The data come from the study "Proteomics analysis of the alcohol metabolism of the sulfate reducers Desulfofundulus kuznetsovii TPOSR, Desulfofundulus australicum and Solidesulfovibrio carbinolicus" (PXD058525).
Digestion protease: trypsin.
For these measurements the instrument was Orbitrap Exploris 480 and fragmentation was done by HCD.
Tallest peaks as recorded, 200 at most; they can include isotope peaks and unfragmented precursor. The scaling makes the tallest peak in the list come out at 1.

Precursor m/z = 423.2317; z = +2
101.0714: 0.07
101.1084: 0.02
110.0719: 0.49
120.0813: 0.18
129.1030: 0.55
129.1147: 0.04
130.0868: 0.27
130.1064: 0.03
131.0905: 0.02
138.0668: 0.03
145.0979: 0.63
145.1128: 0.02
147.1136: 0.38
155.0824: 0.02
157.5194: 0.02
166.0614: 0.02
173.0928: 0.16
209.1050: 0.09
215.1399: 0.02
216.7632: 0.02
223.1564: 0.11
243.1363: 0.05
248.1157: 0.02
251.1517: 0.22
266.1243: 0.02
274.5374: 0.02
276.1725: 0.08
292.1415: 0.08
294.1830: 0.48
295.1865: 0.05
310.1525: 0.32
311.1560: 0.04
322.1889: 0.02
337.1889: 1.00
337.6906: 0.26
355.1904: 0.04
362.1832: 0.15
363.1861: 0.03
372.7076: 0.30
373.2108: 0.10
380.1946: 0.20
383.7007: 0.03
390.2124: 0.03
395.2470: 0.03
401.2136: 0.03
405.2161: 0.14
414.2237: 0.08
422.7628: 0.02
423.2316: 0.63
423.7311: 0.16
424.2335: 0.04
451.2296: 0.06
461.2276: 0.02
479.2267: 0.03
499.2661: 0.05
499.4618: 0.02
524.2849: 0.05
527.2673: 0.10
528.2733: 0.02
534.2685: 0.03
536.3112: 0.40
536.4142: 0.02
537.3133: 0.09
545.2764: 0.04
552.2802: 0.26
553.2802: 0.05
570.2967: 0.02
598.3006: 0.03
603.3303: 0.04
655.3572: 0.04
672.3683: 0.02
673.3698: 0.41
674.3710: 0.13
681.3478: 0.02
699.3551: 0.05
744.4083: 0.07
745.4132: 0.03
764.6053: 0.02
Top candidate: TAHLEFK, probability 99%
Modifications: none | Precursor mass error: +5.4 ppm | Intensity explained: 92% | Bond coverage: 5 of 6 | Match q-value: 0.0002 | Source protein: Protein translocase subunit SecD (secD, A0A4P6HNP5) | Residues: 205-211 | Observed mass: 844.449 Da
Assigned peaks:
ion	m/z
K immonium	101.1084
H immonium	110.0719
F immonium	120.0813
y1-H2O	129.1030
y1-NH3	130.0868
y1-H2O iso1	130.1064
y1-NH3 iso1	131.0905
a2	145.0979
y1	147.1136
b2-H2O	155.0824
b2	173.0928
AH internal	209.1050
LE-CO internal	215.1399
HL-CO internal	223.1564
LE internal	243.1363
HL internal	251.1517
y2-H2O	276.1725
b3-H2O	292.1415
y2	294.1830
y2 iso1	295.1865
b3	310.1525
b3 iso1	311.1560
AHL internal	322.1889
y5^2+	337.1889
y5^2+ iso1	337.6906
HLE-H2O internal	362.1832
HLE-H2O internal iso1	363.1861
y6^2+	372.7076
y6^2+ iso1	373.2108
HLE internal	380.1946
y3-H2O	405.2161
prec-H2O^2+	414.2237
prec^2+	423.2316
prec^2+ iso1	423.7311
prec^2+ iso2	424.2335
AHLE internal	451.2296
a5	524.2849
HLEF internal	527.2673
HLEF internal iso1	528.2733
b5-H2O	534.2685
y4	536.3112
y4 iso1	537.3133
b5	552.2802
b5 iso1	553.2802
y5-H2O	655.3572
y5	673.3698
y5 iso1	674.3710
b6	699.3551
y6	744.4083
y6 iso1	745.4132